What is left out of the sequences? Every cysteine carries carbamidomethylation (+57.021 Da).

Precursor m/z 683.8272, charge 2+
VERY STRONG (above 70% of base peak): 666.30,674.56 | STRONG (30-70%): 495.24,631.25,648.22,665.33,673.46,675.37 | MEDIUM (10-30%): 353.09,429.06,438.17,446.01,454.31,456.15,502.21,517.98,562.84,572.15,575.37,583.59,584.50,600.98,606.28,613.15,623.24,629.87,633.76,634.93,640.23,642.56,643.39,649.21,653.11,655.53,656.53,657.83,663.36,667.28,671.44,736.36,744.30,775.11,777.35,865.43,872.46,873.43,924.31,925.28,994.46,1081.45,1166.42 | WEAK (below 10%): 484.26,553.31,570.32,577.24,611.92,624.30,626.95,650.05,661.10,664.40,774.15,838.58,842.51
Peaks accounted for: 438.17 is y3 | 484.26 is b5-H2O | 495.24 is y4 | 502.21 is b5 | 606.28 is y5-NH3 | 613.15 is b6-H2O | 623.24 is y5 | 624.30 is y5 isotope | 631.25 is b6 | 674.56 is p-H2O(2+) | 736.36 is y6 | 744.30 is b7 | 865.43 is y7 | 872.46 is b8 | 873.43 is b8 isotope | 994.46 is y8 | 1081.45 is y9
Suggested sequence: LGDSEEIQGYQK (confidence 99%)
Modifications: none
Error: -1.0 ppm
Intensity explained: 32%
Neutral mass: 1365.640 Da
Residues whose order the peaks leave open: L1-D3, Y10-K12

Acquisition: Peptides were generated by digestion with trypsin. For these spectra the fragmentation method was CID. Fragment tolerance: 0.5 m/z.